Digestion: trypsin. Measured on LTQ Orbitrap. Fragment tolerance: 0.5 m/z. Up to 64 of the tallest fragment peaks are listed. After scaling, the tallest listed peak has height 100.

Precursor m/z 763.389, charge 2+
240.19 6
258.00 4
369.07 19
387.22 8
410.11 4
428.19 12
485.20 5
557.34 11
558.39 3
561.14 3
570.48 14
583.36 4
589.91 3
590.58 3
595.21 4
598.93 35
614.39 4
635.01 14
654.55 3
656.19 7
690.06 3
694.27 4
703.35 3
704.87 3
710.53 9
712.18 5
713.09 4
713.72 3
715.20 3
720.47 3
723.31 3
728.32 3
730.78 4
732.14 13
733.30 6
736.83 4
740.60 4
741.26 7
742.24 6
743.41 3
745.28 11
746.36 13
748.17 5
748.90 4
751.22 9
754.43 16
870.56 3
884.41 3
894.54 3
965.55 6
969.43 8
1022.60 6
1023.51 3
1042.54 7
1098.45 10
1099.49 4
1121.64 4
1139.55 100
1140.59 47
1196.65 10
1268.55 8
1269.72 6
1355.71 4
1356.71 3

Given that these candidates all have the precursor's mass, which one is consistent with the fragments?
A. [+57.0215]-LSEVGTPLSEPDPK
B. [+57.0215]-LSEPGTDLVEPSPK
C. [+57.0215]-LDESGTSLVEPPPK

B
How many b and y ions does each candidate match? 8 for A, 15 for B and 1 for C.

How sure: 0.85
Fragment matches: 240.19 = b2-H2O, 258.00 = b2, 369.07 = b3-H2O, 387.22 = b3, 410.11 = y4-H2O, 428.19 = y4, 557.34 = y5, 558.39 = y5 iso1, 570.48 = y11(2+), 614.39 = a6, 635.01 = y12(2+), 656.19 = y6, 754.43 = p-H2O(2+), 884.41 = y8, 969.43 = b9, 1042.54 = y10, 1098.45 = b10, 1099.49 = b10 iso1, 1139.55 = y11, 1140.59 = y11 iso1, 1268.55 = y12, 1269.72 = y12 iso1, 1355.71 = y13, 1356.71 = y13 iso1